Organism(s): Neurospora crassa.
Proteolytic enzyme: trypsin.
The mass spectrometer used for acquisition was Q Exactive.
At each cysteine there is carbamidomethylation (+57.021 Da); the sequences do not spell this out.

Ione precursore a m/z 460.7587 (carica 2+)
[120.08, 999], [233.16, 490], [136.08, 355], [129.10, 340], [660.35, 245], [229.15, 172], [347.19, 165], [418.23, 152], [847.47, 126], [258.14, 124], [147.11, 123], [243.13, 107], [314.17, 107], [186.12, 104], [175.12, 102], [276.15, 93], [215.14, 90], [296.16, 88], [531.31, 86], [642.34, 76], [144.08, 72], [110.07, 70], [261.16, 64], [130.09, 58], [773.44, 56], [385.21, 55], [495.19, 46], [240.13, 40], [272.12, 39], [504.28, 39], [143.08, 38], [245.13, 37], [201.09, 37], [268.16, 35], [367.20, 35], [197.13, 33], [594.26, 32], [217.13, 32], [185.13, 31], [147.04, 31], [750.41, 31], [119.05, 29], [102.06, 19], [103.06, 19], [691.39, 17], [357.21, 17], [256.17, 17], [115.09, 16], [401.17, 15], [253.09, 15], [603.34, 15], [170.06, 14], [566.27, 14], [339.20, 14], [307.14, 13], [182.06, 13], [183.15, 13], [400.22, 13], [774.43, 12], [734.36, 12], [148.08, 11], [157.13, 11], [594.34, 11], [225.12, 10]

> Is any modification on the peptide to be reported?
No modification to report.

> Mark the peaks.
147.11: y1, 276.15: y2, 347.19: y3, 418.23: y4, 531.31: y5, 660.35: y6, 773.44: y7, 261.16: b2, 129.10: y1-H2O, 130.09: y1-NH3, 258.14: y2-H2O, 400.22: y4-H2O, 642.34: y6-H2O, 233.16: a2, 115.09: internal AA-CO, 143.08: internal AA, 157.13: internal LA-CO, 185.13: internal LA, 201.09: internal AE, 215.14: internal IE-CO, 225.12: internal IE-H2O, 243.13: internal IE, 256.17: internal LAA, 272.12: internal AAE, 296.16: internal ELA-H2O, 314.17: internal ELA, 385.21: internal ELAA, 102.06: Imm-E, 120.08: Imm-F

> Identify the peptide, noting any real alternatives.
FIELAAEK [0.99]

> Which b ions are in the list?
b2.